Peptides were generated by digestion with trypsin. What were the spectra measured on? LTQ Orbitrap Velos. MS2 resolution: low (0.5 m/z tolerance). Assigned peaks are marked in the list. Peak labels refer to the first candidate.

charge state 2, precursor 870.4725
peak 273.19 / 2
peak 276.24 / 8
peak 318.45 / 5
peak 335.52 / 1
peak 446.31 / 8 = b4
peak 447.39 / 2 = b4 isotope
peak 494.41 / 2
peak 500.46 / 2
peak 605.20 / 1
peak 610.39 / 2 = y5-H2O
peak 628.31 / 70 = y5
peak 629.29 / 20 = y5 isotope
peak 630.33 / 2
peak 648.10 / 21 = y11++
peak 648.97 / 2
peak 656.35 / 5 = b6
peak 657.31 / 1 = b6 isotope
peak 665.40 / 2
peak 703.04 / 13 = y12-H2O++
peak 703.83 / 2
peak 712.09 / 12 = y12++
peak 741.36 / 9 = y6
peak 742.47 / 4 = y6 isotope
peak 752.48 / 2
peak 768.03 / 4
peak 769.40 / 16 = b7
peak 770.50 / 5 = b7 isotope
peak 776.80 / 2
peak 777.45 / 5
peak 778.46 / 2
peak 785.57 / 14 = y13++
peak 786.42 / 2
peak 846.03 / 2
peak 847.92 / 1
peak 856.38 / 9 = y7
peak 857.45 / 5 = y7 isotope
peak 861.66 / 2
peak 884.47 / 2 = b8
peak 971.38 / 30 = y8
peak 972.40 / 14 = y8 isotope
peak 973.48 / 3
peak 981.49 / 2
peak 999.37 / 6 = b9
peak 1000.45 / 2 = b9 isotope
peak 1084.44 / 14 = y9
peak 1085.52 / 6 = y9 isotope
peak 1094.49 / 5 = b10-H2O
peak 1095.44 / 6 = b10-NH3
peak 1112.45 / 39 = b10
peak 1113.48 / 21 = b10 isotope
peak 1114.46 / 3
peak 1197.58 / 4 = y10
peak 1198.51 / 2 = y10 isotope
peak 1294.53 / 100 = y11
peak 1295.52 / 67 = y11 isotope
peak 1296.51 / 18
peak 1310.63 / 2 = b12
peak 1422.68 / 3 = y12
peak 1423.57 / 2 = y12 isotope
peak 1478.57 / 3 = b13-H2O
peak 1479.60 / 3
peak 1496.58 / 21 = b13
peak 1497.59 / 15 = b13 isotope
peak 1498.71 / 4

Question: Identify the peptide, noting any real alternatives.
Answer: GIFQPLLDDIPTWPK (high)